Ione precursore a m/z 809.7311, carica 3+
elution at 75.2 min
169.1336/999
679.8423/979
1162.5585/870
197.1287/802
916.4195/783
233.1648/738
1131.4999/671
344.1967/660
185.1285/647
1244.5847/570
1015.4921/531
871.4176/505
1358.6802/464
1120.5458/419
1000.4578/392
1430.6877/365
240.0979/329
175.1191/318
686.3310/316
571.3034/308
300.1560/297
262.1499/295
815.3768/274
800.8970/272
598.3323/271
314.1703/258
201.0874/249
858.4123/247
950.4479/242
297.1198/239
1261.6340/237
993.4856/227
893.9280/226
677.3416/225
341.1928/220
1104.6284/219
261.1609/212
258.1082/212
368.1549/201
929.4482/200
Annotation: 175.12 [y1 +R]; 262.15 [y2 +S]; 677.34 [y5 +TQW]; 871.42 [y7 +GH]; 1000.46 [y8 +E]; 1131.50 [y9 +M]; 1244.58 [y10 +I]; 1430.69 [y12 +SV]; 800.90 [y14²⁺ +GL]; 858.41 [y15²⁺ +D]; 893.93 [y16²⁺ +A]; 929.45 [y17²⁺ +A]; 993.49 [y19²⁺ +GA]; 185.13 [b2 +IA]; 314.17 [b3 +E]; 258.11 [int AAD]
Hits:
1. IAEQGAAADGLSVIMEGHTQWSR (99%)
PTMs: none
Monoisotopic mass: 2426.1649 Da
Precursor mass error: +2.7 ppm
Bonds covered: 15 of 22
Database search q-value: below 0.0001
Source protein: histidine kinase (MXAN_6688, Q1CXR8)
Residues: 42-64

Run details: The sample analysed here came from Myxococcus xanthus DK 1622. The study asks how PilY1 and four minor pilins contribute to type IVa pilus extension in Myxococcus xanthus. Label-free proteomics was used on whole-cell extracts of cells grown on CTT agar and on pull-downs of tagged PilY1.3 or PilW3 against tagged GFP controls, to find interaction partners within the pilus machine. Sample details: strain: DK1622 derivative. The digesting enzyme was trypsin. What were the spectra measured on? Q Exactive.